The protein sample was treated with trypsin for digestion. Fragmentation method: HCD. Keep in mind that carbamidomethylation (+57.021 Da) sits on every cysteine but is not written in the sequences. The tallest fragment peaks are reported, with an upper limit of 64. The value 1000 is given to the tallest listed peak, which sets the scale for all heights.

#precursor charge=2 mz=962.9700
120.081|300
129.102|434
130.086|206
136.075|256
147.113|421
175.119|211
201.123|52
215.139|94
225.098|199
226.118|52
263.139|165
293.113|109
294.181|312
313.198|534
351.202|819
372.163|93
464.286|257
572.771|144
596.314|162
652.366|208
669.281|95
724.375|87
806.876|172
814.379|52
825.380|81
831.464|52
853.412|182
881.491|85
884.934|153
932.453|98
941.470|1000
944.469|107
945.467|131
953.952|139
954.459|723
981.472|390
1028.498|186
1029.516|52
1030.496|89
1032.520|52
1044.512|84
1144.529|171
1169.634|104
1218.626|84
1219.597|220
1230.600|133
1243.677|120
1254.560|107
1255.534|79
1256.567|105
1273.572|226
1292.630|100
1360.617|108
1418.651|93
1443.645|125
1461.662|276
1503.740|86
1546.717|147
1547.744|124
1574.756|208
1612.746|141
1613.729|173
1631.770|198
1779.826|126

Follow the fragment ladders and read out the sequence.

The neutral mass of the precursor (m/z 962.9700, 2+) is 1923.925 Da.

y ions, from the C-terminus, starting at water plus a proton (19.018):
y1 147.113: +128.095 = K
y2 294.181: +147.068 = F
y3 351.202: +57.021 = G
y4 464.286: +113.084 = L/I
y6 652.366: +188.080 = a gap that could be G + M, or S + T
y8 944.469: +292.103 = a gap that could be E + Y
y 1612.746: +668.277 = residues left unassigned
Step from the last y ion to MH+: 312.19 = a mass that would fit R + R

b-ion ladder, read starting at the N-terminus, from a single proton (1.007):
b2 313.198: +312.191 = a mass that would fit R + R
b 596.314: +283.116 = a gap that could be P + W
b 724.375: +128.061 = Q
b 853.412: +129.037 = E
b 981.472: +128.060 = Q
b 1144.529: +163.057 = Y
b 1273.572: +129.043 = E
b 1360.617: +87.045 = S
b 1461.662: +101.045 = T
b 1574.756: +113.094 = L/I
b 1631.770: +57.014 = G
Last b -> MH+ - H2O (whole peptide): 275.15 = a gap that could be F + K

What the steps support is <312.191><283.116>QEQYESTLGFK; they leave the rest open. I and L are not distinguished.

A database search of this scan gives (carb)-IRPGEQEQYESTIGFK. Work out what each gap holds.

(carb)-IR weighs 312.191, for the gap of 312.191.
PGE weighs 283.117, for the gap of 283.116.
Peptide mass: 1923.933 Da (calculated).

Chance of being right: 0.99
Assignments: immonium F 120.081; a1 129.102; y1-NH3 130.086; immonium Y 136.075; y1 147.113; internal TI 215.139; internal YE 293.113; y2 294.181; b2 313.198; y3 351.202; y4 464.286; b9++ 572.771; b5 596.314; y6 652.366; internal PGEQEQ 669.281; b6 724.375; y14++ 806.876; b7 853.412; y15++ 884.934; y8 944.469; parent-NH3++ 954.459; b8 981.472; b9 1144.529; b10-NH3 1256.567; b10 1273.572; b11 1360.617; b12-H2O 1443.645; b12 1461.662; b13 1574.756; y14 1612.746; b14 1631.770